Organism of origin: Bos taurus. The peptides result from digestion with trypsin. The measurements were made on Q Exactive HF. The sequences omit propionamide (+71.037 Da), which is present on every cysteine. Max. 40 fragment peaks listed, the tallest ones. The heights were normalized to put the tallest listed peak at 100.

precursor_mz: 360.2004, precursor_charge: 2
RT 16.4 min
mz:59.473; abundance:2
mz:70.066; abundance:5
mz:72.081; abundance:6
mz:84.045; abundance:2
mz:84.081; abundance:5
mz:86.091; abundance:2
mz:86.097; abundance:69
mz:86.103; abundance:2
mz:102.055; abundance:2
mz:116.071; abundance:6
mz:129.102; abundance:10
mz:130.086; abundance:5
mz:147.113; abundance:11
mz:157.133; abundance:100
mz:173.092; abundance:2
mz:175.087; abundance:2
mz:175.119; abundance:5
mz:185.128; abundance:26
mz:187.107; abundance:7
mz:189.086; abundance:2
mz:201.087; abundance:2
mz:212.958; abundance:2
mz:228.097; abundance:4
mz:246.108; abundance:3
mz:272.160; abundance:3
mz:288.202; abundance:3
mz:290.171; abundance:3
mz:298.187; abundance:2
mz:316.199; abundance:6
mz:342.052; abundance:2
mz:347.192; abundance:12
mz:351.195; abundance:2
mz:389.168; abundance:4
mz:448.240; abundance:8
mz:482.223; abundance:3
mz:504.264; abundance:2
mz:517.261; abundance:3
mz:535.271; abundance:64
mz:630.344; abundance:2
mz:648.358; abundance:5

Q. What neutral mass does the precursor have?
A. M = (m/z − 1.00728) × 2 = 718.386 Da.

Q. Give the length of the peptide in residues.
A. Peptide length = 7 residues.

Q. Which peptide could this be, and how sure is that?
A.
#1 ALSTGE[+14.0157]K 0.90

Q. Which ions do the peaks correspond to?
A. a2+ at 157.133 | immonium L/I at 86.097 | y5+ at 535.271 | b2+ at 185.128 | y3+ at 347.192 | y1+ at 147.113 | y1-H2O+ at 129.102 | y4+ at 448.240 | y6+ at 648.358 | immonium K-NH3 at 84.081 | y1-NH3+ at 130.086 | STG-H2O internal at 228.097 | STGE[+14.0157] internal at 389.168 | STG internal at 246.108 | b3+ at 272.160 | y5-H2O+ at 517.261 | y2+ at 290.171 | parent-H2O++ at 351.195 | GE[+14.0157]-CO internal at 173.092 | ST internal at 189.086 | y6-H2O+ at 630.344 | GE[+14.0157] internal at 201.087

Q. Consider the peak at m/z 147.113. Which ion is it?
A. Assignment for m/z 147.113: y1+, i.e. the last residue (K), charge 1+.

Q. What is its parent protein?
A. Peptidyl-prolyl cis-trans isomerase A (PPIA, P62935), residues 38 to 44; it is shared, with other genes numbering 4.

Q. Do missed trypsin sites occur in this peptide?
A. None were missed.